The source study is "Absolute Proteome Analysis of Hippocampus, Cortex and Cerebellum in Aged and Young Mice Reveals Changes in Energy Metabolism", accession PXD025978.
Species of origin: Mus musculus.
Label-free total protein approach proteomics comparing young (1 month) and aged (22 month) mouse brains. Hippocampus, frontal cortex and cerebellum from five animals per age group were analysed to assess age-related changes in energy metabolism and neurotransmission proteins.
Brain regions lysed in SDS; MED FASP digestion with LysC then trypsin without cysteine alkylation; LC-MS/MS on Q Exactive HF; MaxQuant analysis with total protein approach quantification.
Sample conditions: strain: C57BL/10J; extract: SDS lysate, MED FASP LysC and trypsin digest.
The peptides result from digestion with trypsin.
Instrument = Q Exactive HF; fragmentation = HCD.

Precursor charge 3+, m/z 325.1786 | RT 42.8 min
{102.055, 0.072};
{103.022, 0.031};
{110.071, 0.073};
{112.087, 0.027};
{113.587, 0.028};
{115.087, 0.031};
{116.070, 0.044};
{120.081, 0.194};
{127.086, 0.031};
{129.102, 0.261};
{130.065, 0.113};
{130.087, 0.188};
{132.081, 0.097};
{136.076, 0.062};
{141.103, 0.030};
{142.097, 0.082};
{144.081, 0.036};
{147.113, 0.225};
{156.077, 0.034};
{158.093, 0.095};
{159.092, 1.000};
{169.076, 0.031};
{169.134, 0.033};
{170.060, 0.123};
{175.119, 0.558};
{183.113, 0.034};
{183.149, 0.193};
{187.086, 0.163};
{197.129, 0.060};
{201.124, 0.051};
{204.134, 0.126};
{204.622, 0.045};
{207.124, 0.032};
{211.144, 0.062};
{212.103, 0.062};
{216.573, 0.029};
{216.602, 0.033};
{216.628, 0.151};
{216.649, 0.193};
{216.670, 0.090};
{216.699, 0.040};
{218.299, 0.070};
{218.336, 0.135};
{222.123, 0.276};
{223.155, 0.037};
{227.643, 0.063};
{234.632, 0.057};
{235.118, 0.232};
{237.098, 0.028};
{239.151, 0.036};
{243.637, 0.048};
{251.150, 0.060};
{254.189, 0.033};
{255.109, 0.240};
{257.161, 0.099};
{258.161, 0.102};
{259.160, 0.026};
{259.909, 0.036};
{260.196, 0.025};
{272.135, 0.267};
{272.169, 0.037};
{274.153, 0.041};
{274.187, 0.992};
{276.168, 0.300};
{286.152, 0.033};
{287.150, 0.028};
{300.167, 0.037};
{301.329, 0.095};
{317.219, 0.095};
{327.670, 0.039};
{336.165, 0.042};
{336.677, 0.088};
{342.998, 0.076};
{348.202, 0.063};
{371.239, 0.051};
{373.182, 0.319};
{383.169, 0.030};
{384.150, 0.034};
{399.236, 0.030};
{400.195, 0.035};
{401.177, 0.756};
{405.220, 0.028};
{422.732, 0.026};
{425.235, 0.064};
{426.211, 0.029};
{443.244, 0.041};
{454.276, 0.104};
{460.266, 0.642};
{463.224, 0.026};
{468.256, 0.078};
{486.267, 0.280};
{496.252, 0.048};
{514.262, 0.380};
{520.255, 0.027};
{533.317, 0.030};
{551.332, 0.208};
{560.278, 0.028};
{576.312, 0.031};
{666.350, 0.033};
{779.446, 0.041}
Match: DRELWVR (strong)
Calculated monoisotopic mass: 972.5141 Da
Precursor mass error: -0.1 ppm
Intensity explained: 51%
Cleavages seen: 5 of 6
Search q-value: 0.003
From protein: Growth arrest-specific protein 7 (Gas7, Q60780)
Organism: Mus musculus
Observed mass: 972.514 Da
Stretches of unproven order: D1-R2
Assigned peaks:
- 102.055: imm(E)
- 112.087: imm(R-NH3)
- 158.093: y1-NH3
- 159.092: imm(W)
- 175.119: y1
- 222.123: y3-NH3²⁺
- 255.109: b2-NH3
- 257.161: y2-NH3
- 272.135: b2
- 274.187: y2
- 286.152: int. RE
- 373.182: a3
- 383.169: b3-H2O
- 384.150: b3-NH3
- 399.236: int. REL
- 401.177: b3
- 443.244: y3-NH3
- 460.266: y3
- 486.267: a4
- 496.252: b4-H2O
- 514.262: b4
Looks chimeric with: VPLDPHIGK [z=3] - y1 147.113, b2 197.129, y2 204.134, y3 317.219, y4 454.276, y5 551.332, y7 779.446